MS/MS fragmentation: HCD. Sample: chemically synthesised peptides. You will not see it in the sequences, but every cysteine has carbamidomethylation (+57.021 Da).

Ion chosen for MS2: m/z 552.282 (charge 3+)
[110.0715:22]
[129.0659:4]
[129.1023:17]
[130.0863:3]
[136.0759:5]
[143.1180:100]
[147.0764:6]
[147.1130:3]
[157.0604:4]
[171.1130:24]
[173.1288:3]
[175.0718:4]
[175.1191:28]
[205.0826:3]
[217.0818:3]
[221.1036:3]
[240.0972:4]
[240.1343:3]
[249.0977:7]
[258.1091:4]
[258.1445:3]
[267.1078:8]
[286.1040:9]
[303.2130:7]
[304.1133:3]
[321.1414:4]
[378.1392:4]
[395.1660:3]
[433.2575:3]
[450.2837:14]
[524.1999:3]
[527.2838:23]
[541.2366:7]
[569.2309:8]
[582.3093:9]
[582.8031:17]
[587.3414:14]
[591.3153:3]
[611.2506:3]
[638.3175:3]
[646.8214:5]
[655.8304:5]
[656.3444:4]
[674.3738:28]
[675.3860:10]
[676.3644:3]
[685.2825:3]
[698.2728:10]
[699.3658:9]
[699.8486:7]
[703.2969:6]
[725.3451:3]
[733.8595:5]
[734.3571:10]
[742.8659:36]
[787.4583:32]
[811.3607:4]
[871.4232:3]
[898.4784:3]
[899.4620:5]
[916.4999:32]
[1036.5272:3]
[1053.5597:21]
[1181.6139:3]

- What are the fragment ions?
  175.12 y1 +R
303.21 y2 +K
450.28 y3 +F
587.34 y4 +H
674.37 y5 +S
787.46 y6 +L
916.50 y7 +E
1053.56 y8 +H
527.28 y8^2+
1181.61 y9 +Q
591.32 y9^2+
655.83 y10^2+ +E
742.87 y12^2+ +SS
171.11 b2 +AV
258.14 b3 +S
433.26 y3-NH3
1036.53 y8-NH3
582.31 y9-H2O^2+
582.80 y9-NH3^2+
733.86 y12-H2O^2+
734.36 y12-NH3^2+
240.13 b3-H2O
143.12 a2
147.08 internal SS-CO
157.06 internal SS-H2O
175.07 internal SS
217.08 internal SE
240.10 internal EQ-H2O
249.10 internal HE-H2O
258.11 internal EQ
267.11 internal HE
286.10 internal SSE-H2O
304.11 internal SSE
395.17 internal EQH
110.07 immonium H

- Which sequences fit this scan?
  AVSSEQHELSHFKR
Match probability: 99%
Runners-up: none in contention

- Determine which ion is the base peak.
  m/z 143.1180 is labelled a2, which refers to the first 2 residues (AV), charge 1+, minus CO.

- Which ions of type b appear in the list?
  b2 and b3.

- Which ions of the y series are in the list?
  y1, y2, y3, y4, y5, y6, y7, y8, y9, y10 and y12.

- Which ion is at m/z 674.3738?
  m/z 674.3738 is identified as y5, representing the last 5 residues (SHFKR), charge 1+.